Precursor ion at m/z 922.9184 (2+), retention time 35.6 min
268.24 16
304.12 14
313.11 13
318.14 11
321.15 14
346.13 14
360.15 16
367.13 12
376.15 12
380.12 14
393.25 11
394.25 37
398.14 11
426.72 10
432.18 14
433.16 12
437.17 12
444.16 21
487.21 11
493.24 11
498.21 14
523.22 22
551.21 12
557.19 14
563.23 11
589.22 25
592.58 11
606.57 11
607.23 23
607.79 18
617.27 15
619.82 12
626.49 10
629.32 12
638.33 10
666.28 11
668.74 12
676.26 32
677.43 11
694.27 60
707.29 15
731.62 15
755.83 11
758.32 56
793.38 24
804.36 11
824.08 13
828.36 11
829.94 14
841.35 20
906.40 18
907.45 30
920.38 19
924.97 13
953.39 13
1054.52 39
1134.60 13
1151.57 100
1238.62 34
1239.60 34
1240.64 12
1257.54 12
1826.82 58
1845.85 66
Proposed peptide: GGFSEESPFGDENVFVK
Confidence in the match: good
Molecular formula: C83H117N19O29
Theoretical neutral mass: 1843.8265 Da
Mass error: -2.3 ppm
Share of listed intensity explained: 32%
Cleavages seen: 5 of 16
Marked peaks:
393.25,y3
433.16,int(SEES)
589.22,b6-H2O
607.23,b6
619.82,y11(2+)
666.28,a7
676.26,b7-H2O
694.27,b7
907.45,y8
920.38,b9-H2O
1054.52,y9
1151.57,y10
1238.62,y11

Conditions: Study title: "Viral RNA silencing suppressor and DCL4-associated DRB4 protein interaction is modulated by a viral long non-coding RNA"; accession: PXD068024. Origin (species): Nicotiana benthamiana. Sample conditions: material: leaf; treatment: TurboID-EYFP-p14 (bait); extract: streptavidin enrichment of biotinylated proteins; dose: 200 µM biotin; time: 40 h post-infiltration plus 6 h biotin; method: timsTOF Pro 2, DDA. enzyme=trypsin.